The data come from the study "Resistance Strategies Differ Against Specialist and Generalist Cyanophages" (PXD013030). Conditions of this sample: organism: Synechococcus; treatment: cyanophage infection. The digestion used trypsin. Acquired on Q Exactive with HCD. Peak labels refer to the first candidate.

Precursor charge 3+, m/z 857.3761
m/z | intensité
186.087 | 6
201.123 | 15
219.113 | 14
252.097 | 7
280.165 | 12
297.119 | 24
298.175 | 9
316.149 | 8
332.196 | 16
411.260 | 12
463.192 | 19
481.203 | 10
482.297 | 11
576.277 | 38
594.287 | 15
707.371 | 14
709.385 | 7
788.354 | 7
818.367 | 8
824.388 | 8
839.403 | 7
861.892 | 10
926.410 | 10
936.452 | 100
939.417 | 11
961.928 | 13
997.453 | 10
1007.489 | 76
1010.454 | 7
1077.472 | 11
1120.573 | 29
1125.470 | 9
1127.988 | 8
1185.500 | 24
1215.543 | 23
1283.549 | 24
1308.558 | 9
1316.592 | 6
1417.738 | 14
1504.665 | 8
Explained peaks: 201.123 b2, 316.149 b3, 788.354 y13^2+, 818.367 y6, 861.892 y14^2+, 926.410 y15^2+, 961.928 y16^2+, 997.453 y17^2+, 1077.472 y18^2+, 1127.988 y19^2+, 1185.500 y20^2+, 1215.543 y9, 1316.592 y10, 1504.665 y12
Top candidate: TVDTC(+57.02)AAEFASTTPYHYSTYER (confidence 0.99)
Modifications: carbamidomethylation on C5
Precursor error: -0.1 ppm
Backbone bonds with an ion: 12 of 21
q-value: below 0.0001
Measured neutral mass: 2569.106 Da